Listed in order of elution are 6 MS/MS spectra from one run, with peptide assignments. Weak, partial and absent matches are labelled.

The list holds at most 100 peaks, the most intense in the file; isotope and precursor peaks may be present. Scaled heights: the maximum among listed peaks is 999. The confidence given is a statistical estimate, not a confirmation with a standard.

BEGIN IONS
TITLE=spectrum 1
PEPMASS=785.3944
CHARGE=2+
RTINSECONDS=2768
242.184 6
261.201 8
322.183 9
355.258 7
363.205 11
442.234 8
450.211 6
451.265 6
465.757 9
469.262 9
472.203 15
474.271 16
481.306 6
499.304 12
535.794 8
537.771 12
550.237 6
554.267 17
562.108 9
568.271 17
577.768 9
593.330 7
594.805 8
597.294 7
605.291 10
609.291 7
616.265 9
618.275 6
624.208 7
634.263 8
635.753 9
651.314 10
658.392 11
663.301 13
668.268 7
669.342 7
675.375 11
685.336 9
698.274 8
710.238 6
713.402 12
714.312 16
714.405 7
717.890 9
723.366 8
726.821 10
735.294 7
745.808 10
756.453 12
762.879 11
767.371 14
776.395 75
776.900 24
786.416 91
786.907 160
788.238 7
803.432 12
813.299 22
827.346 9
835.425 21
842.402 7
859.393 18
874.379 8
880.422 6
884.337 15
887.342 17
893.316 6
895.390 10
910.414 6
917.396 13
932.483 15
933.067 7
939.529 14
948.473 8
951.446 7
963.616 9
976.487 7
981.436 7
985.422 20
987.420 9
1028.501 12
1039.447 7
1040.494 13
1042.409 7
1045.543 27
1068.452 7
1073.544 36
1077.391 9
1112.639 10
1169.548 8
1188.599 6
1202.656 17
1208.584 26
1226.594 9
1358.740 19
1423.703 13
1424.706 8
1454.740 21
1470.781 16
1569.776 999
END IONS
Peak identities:
mz,ion
767.37,y6
675.38,b5
803.43,b6
932.48,b7
1045.54,b8
1208.58,b9
1423.70,b11
663.30,y10-H2O²⁺
776.40,prec-H2O²⁺
1569.78,prec
776.90,prec-H2O²⁺+i
1424.71,b11+i
First choice: LLREYQELM(diox)NTK
Match confidence: 35%
Precursor neutral mass: 1568.774 Da

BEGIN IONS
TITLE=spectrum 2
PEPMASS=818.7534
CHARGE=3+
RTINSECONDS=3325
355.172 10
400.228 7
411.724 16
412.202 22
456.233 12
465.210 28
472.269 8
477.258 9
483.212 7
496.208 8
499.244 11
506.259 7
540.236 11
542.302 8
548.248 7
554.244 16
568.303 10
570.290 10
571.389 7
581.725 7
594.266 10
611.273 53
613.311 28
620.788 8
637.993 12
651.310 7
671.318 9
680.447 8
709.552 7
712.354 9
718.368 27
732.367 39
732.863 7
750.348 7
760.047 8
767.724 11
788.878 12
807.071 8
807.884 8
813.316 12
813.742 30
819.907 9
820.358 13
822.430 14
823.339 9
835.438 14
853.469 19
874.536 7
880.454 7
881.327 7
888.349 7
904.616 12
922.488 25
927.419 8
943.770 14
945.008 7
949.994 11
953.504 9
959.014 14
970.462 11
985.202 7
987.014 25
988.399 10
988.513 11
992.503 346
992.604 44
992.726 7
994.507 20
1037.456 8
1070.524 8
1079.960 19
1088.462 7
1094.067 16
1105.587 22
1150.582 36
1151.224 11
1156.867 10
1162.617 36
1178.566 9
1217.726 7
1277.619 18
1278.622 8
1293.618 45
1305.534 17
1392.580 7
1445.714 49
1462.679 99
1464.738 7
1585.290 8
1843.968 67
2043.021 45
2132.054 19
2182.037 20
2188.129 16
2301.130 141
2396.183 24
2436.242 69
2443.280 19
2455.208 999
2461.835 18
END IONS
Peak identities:
mz,ion
822.43,y8
411.72,y8²⁺
992.50,y10
1105.59,y11
1162.62,y12
1843.97,y19
922.49,y19²⁺
2043.02,y22
1094.07,y24²⁺
1150.58,y25²⁺
483.21,b6
540.24,b7
611.27,b8
1178.57,b14
465.21,b6-H2O
1445.71,b17-NH3
807.88,b19-H2O²⁺
568.30,internal PGKDGL
First choice: GPP(ox)GSAGAPGKDGLNGLP(ox)GP(ox)IGPP(ox)GPR
Match confidence: 10%
Not ruled out: GPP(ox)GSAGAPGKDGLNGLP(ox)GPIGP(ox)P(ox)GPR - 10%; GPP(ox)GSAGAPGKDGLNGLP(ox)GPIGPP(ox)GP(ox)R - 10%
Precursor neutral mass: 2453.238 Da

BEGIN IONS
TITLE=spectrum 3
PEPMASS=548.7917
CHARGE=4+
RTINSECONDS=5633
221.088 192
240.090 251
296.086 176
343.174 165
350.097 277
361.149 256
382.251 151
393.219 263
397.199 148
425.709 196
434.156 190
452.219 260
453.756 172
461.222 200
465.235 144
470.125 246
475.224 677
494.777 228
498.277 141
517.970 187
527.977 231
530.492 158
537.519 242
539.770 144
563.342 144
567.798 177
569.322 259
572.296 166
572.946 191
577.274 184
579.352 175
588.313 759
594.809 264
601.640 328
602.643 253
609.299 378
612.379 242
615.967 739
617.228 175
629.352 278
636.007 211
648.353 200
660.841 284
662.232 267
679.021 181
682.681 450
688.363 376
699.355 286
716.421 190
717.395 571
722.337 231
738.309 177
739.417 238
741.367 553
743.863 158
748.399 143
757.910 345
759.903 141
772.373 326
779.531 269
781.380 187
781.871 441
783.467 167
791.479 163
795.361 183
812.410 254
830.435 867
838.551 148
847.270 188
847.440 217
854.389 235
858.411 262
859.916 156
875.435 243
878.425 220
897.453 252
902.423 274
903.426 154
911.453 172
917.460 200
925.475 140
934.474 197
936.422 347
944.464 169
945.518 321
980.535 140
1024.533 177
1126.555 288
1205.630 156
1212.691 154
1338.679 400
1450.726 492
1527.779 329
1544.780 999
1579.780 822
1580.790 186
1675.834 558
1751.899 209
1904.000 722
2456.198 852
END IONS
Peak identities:
mz,ion
475.22,y4
588.31,y5
854.39,y7
1450.73,y12
1579.78,y13
897.45,y15²⁺
343.17,y3-NH3
781.38,y13-H2O²⁺
781.87,y13-NH3²⁺
1675.83,y14-NH3
1580.79,y13+i
First choice: ILTATIENNRVILEIDNAR plus an aluminium ion in place of three protons (+23.958 Da), site not determined
Match confidence: 40%
Precursor neutral mass: 2191.138 Da

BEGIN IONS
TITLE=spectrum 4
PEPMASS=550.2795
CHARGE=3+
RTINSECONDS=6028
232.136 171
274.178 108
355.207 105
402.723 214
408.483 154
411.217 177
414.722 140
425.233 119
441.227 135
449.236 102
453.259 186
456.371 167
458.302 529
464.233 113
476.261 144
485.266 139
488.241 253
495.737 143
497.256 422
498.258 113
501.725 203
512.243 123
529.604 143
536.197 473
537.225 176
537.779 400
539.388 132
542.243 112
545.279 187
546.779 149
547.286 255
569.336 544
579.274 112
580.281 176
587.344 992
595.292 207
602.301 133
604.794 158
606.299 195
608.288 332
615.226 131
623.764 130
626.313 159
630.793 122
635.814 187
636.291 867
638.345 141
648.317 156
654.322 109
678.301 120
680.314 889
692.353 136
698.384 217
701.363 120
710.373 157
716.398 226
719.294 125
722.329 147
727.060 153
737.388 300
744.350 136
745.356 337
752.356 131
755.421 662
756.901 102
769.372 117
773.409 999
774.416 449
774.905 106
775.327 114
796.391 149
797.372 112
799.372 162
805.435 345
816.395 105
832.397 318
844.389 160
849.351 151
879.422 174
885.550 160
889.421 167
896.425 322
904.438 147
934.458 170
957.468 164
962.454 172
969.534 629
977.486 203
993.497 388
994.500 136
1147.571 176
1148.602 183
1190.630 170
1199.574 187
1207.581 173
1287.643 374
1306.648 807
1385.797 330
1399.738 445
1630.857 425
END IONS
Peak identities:
mz,ion
232.14,y2
458.30,y4
587.34,y5
716.40,y6
773.41,y7
969.53,y9
485.27,y9²⁺
1207.58,y11
1306.65,y12
710.37,y13²⁺
680.31,b7
569.34,y5-H2O
698.38,y6-H2O
476.26,y9-H2O²⁺
595.29,y11-H2O²⁺
701.36,y13-H2O²⁺
737.39,y14-NH3²⁺
774.42,y7+i
First choice: TGAIVDVPVGEELLGR, carrying an aluminium ion in place of three protons (+23.958 Da) at an undetermined site
Match confidence: 90%
Taxon: Homo sapiens; Precursor neutral mass: 1647.817 Da

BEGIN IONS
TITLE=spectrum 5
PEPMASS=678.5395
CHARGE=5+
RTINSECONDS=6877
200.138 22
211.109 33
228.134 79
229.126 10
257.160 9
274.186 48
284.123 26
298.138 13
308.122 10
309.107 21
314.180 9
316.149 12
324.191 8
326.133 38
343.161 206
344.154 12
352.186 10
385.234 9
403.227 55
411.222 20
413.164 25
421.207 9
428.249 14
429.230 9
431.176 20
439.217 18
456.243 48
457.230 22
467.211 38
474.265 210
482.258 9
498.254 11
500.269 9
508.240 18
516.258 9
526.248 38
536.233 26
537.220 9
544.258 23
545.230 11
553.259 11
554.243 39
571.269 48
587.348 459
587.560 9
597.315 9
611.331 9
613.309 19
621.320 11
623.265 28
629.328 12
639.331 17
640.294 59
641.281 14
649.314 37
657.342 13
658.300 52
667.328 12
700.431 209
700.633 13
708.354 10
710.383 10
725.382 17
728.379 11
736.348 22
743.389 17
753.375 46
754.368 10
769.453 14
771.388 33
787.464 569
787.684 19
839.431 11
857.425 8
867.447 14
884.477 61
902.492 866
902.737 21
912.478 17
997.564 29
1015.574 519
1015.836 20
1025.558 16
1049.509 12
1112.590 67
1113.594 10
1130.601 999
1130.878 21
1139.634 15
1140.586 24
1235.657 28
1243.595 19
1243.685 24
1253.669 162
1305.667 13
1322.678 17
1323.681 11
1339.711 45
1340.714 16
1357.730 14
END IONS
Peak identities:
mz,ion
274.19,y2
403.23,y3
474.27,y4
587.35,y5
700.43,y6
787.46,y7
902.49,y8
1015.57,y9
1130.60,y10
1243.69,y11
1357.73,y12
257.16,y2-NH3
229.13,y4-NH3²⁺
769.45,y7-H2O
385.23,y7-H2O²⁺
884.48,y8-H2O
997.56,y9-H2O
1112.59,y10-H2O
1339.71,y12-H2O
200.14,internal NL-CO
228.13,internal NL
298.14,internal LDS-H2O
316.15,internal LDS
343.16,internal NLD
429.23,internal LDSI
431.18,internal DLDS
456.24,internal NLDL
457.23,internal LDLD
1113.59,y10-H2O+i
1340.71,y12-H2O+i
First choice: MQTHVSDTSVVLSM(ox)DNNRNLDLDSIIAEVR
Match confidence: 60%
Not ruled out: M(ox)QTHVSDTSVVLSMDNNRNLDLDSIIAEVR - 30%
Taxon: Homo sapiens; Precursor neutral mass: 3387.661 Da

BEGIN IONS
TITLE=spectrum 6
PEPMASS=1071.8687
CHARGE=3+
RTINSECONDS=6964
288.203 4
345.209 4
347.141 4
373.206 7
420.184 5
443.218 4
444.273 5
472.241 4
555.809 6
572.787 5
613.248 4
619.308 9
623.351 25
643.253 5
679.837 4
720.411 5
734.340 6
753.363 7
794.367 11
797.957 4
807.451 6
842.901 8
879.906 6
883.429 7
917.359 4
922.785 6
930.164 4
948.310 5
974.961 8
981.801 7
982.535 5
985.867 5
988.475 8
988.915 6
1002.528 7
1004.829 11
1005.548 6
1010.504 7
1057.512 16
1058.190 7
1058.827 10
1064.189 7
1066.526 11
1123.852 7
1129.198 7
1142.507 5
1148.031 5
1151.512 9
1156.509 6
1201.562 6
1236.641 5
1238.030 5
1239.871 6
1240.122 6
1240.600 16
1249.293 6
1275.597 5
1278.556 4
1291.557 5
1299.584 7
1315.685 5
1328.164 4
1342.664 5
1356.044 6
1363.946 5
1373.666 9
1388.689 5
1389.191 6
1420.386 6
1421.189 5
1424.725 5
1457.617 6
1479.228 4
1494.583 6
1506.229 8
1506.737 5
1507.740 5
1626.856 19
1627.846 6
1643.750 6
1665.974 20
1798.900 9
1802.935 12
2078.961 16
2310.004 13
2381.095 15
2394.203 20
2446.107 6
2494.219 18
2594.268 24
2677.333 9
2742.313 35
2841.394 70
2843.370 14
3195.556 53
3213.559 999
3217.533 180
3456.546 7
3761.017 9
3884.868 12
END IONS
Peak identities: nothing assigned
First choice: no confident match
Precursor neutral mass: 3212.584 Da

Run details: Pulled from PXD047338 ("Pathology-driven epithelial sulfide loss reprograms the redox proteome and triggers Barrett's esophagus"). Species of origin: Homo sapiens. Proteolytic enzyme: trypsin. Instrument for these spectra: timsTOF Pro 2.